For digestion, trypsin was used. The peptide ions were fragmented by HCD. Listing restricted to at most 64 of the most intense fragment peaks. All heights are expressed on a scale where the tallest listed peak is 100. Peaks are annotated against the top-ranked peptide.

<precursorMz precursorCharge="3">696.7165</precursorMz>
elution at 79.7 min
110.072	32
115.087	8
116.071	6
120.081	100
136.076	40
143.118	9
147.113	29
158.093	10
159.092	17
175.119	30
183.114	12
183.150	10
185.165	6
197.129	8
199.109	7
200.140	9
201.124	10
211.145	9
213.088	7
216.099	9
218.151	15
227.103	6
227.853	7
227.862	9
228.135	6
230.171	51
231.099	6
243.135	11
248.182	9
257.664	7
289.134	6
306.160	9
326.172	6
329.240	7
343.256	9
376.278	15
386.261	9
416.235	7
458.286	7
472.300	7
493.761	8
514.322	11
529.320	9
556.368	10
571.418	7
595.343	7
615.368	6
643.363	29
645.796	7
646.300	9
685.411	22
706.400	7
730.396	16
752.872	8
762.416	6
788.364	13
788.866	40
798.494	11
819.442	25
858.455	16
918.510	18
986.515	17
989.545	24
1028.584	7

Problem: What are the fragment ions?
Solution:
mz,ion
175.119,y1 +R
306.160,y2 +M
762.416,y6
819.442,y7 +G
918.510,y8 +V
989.545,y9 +A
329.240,b1 +(tmt)-V
386.261,b2 +G
514.322,b3 +Q
643.363,b4 +E
730.396,b5 +S
858.455,b6 +Q
986.515,b7 +Q
158.093,y1-NH3
289.134,y2-NH3
615.368,a4
228.135,internal AVG
230.171,whole tag

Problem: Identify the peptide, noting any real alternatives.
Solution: (tmt)-VGQESQQIAVGTLLEMR
Reliability: 99%

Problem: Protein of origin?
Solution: diphthine methyl ester synthase (Dph5, Q8IN02), residues 225 to 241.

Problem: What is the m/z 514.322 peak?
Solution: Ion: b3. m/z: 514.322. Corresponds to the first 3 residues (VGQ), charge 1+.

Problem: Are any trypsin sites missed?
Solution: None present.

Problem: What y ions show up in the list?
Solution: y1, y2, y6, y7, y8 and y9.